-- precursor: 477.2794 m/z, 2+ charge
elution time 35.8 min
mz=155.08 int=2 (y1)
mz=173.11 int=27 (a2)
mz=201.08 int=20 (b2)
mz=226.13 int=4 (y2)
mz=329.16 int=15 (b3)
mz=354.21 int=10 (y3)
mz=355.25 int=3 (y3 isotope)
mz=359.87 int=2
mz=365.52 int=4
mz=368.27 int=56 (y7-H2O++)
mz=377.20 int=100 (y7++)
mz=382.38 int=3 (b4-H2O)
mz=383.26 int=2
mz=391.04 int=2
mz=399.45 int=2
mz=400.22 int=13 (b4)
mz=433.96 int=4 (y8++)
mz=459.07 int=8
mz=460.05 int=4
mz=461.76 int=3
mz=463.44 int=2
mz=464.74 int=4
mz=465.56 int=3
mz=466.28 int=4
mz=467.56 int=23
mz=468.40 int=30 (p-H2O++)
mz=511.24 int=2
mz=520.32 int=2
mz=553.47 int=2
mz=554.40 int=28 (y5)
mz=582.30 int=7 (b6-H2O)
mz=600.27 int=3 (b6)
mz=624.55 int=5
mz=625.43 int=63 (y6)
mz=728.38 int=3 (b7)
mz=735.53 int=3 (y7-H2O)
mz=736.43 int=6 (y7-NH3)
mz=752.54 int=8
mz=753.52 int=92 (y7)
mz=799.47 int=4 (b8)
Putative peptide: SIQASIQAK[Label:13C(6)15N(2)]
Match probability: 99%
Precursor error: +1.0 ppm | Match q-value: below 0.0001 | From protein: 4-hydroxy-tetrahydrodipicolinate synthase (dapA, A6QGU6) | Position in protein: 87-95 | Protein's organism: Staphylococcus aureus

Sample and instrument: This one is from Staphylococcus aureus subsp. aureus str. Newman. Digestion enzyme: trypsin. Dissociation method: CID. Low-resolution MS/MS; allow 0.5 m/z on fragment masses.